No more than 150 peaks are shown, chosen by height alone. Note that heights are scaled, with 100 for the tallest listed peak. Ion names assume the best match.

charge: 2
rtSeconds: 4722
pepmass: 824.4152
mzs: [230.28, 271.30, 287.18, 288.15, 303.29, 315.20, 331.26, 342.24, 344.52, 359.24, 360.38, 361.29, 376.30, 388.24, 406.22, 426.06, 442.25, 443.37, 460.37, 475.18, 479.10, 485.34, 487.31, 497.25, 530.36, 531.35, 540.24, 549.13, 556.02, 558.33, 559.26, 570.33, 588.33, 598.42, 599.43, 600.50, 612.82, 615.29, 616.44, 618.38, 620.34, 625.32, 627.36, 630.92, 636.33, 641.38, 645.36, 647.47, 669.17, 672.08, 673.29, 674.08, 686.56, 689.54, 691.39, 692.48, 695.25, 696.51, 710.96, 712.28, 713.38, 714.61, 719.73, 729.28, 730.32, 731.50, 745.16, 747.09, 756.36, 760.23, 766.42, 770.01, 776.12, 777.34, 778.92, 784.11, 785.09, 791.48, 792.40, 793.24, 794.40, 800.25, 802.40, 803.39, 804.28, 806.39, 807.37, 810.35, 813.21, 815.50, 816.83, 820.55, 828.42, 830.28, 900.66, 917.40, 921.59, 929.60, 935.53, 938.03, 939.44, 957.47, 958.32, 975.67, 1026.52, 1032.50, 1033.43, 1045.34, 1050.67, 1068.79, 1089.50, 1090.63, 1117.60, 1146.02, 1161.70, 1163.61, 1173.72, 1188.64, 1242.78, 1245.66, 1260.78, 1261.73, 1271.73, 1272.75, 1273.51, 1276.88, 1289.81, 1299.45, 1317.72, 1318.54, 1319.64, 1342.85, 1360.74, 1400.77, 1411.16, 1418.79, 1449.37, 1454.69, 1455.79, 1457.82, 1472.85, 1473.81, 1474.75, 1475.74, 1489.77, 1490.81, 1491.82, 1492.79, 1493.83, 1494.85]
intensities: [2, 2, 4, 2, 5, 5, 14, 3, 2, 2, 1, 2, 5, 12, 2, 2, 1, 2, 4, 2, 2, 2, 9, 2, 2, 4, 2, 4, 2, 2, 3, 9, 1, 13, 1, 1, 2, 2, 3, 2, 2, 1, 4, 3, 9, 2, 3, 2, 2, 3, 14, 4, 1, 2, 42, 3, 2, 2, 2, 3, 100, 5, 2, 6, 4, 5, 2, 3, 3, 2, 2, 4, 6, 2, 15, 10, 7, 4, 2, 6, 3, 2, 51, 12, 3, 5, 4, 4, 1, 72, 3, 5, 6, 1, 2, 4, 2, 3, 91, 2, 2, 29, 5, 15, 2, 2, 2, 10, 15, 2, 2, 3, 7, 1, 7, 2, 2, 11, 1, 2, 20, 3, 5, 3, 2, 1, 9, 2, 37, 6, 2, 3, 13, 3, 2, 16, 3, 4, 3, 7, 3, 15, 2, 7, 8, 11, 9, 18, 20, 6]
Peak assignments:
359.24,y3 +AIR
460.37,y4 +T
531.35,y5 +A
691.39,y6 +C[+57.0215]
820.55,y7 +E
935.53,y8 +D
1050.67,y9 +D
1163.61,y10 +L
1260.78,y11 +P
1317.72,y12 +G
331.26,b1 +[+229.1629]-T
388.24,b2 +G
598.42,b4 +PL
713.38,b5 +D
828.42,b6 +D
957.47,b7 +E
1117.60,b8 +C[+57.0215]
1188.64,b9 +A
1289.81,b10 +T
1360.74,b11 +A
1473.81,b12 +I
443.37,y4-NH3
1032.50,y9-H2O
1271.73,b10-H2O
303.29,a1
570.33,a4
929.60,a7
815.50,prec-H2O++
599.43,b4 isotope
692.48,y6 isotope
958.32,b7 isotope
1272.75,b10-H2O isotope
1318.54,y12 isotope
1474.75,b12 isotope
Proposed peptide: [+229.1629]-TGPLDDEC[+57.0215]ATAIR
Confidence: very high
Other contenders: -
Mods: a TMT 6/10/11-plex tag on the N-terminus and carbamidomethylation on C8; Calculated monoisotopic mass: 1646.8137 Da; Precursor neutral mass: 1646.816 Da; Peptide ends: one end was not made by the enzyme; Order not shown by the fragments: none

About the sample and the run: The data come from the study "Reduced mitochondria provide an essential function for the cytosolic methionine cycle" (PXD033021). The biological source of the sample is Paratrimastix pyriformis. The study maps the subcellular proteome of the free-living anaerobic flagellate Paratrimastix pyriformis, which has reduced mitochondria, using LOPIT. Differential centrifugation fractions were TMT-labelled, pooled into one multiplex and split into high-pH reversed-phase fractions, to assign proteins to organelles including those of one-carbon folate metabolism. Experimental condition: material: cells; tmt channels: differential centrifugation subcellular fractions (LOPIT). Digested with trypsin. MS instrument: Orbitrap Fusion | fragmentation: CID. Expect fragment mass errors of up to 0.5 m/z.